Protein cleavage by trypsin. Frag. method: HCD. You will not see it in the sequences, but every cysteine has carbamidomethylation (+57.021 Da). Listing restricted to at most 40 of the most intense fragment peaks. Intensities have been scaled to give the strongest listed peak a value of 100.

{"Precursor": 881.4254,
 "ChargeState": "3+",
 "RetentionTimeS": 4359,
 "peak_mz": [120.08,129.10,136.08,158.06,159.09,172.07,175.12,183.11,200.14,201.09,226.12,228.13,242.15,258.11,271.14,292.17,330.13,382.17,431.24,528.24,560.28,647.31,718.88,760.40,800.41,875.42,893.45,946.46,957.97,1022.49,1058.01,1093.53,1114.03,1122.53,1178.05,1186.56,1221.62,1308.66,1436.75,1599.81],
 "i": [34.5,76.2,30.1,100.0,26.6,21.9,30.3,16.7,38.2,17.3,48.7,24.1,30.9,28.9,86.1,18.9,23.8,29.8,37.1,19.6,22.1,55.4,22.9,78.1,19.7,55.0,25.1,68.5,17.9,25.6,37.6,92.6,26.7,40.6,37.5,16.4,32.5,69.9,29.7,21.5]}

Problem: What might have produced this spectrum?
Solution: [Carbamyl]-NLQEAEEWYKSKFADLSEAANR
Est. probability: 0.99

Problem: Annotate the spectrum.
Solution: 120.08 F immonium; 136.08 Y immonium; 158.06 b1; 159.09 W immonium; 175.12 y1; 201.09 int EA; 242.15 int LQ; 258.11 int QE; 271.14 b2; 292.17 int YK; 330.13 int EAE; 382.17 b3-NH3; 431.24 y4; 528.24 b4; 560.28 y5; 647.31 y6; 718.88 y13++; 760.40 y7; 800.41 y14++; 875.42 y8; 893.45 y15++; 946.46 y9; 957.97 y16++; 1022.49 y17++; 1058.01 y18++; 1093.53 y10; 1114.03 y19-NH3++; 1122.53 y19++; 1178.05 y20-NH3++; 1186.56 y20++; 1221.62 y11; 1308.66 y12; 1436.75 y13; 1599.81 y14

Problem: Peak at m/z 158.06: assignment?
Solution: The identity of the m/z 158.06 peak is b1: the first residue (N), charge 1+.

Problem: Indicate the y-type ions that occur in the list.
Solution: y1, y4, y5, y6, y7, y8, y9, y10, y11, y12, y13, y14, y15, y16, y17, y18, y19 and y20.

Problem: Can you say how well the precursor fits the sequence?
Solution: By calculation the m/z is 881.4209, which means an error of +5.1 ppm.

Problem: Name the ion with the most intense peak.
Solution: mz=158.06; ion=b1; description=the first residue (N), charge 1+